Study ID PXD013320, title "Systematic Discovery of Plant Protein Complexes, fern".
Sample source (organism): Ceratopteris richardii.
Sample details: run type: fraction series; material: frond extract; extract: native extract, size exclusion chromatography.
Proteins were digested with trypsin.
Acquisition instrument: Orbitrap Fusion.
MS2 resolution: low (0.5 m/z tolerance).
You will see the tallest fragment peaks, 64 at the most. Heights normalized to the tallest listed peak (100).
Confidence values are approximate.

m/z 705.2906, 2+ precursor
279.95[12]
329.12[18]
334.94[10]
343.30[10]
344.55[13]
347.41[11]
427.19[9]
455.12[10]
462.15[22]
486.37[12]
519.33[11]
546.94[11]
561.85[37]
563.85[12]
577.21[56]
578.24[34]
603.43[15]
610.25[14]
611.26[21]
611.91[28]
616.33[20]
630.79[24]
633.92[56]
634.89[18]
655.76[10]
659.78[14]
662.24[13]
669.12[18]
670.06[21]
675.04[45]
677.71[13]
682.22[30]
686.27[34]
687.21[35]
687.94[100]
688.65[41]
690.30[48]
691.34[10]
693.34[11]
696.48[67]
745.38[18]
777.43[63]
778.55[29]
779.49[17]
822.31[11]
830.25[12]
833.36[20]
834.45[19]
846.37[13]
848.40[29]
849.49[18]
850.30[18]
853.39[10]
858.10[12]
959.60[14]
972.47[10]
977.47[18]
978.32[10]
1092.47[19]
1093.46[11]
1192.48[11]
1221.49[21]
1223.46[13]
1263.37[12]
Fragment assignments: 329.12 y_3-H2O, 462.15 y_4, 546.94 y_10++, 577.21 y_5, 611.26 y_11++, 690.30 y_6, 691.34 y_6 iso1, 696.48 p-H2O++, 777.43 y_7, 778.55 y_7 iso1, 833.36 b_8, 848.40 y_8, 849.49 y_8 iso1, 977.47 y_9, 978.32 y_9 iso1, 1092.47 y_10, 1093.46 y_10 iso1, 1192.48 b_11, 1221.49 y_11, 1263.37 b_12
Peptide candidates:
  GMEDEASIDDEAK	secure, 99%
Formula: C55H88N14O27S
Calculated monoisotopic mass: 1408.5664 Da
Intensity explained: 36%
Bond coverage: 10 of 12
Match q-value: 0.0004
Species: Ceratopteris richardii
Stretches of unproven order: G1-M2, D10-E11